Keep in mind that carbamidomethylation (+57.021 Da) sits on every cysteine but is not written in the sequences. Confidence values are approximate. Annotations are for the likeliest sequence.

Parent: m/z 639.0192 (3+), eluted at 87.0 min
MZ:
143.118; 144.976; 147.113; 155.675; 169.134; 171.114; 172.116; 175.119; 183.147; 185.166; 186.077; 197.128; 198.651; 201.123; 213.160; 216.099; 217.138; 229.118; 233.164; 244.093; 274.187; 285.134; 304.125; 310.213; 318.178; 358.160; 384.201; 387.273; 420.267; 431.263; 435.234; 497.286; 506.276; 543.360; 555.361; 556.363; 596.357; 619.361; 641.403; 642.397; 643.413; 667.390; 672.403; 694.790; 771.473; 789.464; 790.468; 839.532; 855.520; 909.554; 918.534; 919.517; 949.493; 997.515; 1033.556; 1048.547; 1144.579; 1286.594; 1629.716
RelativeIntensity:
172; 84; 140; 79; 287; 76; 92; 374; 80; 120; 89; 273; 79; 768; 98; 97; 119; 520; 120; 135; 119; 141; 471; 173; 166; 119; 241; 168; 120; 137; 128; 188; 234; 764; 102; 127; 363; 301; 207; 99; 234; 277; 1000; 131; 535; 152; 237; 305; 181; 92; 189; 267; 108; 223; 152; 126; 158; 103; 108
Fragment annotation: {"y1 +R": 175.119, "y2 +V": 274.187, "y3 +L": 387.273, "y5 +GV": 543.360, "y6 +E": 672.403, "y7 +V": 771.473, "y8 +F": 918.534, "y9 +D": 1033.556, "b2 +FH": 285.134, "b3 +V": 384.201, "b4 +L": 497.286, "b5 +V": 596.357, "b6 +A": 667.390, "b9 +SQD": 997.515, "b10 +F": 1144.579}
First choice: FHVLVASQDFVEGVLVR [99%]
Molecular formula: C89H139N23O24
Calculated monoisotopic mass: 1914.0363 Da
Bonds covered: 13 of 16
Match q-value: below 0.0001
Taxon: Bos taurus

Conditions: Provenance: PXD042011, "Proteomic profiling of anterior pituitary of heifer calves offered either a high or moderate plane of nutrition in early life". Organism(s): Bos taurus. Conditions of this sample: material: anterior pituitary; treatment: high plane of nutrition; time: 21 weeks of age. Protein cleavage by trypsin. Instrument: Q Exactive HF, HCD.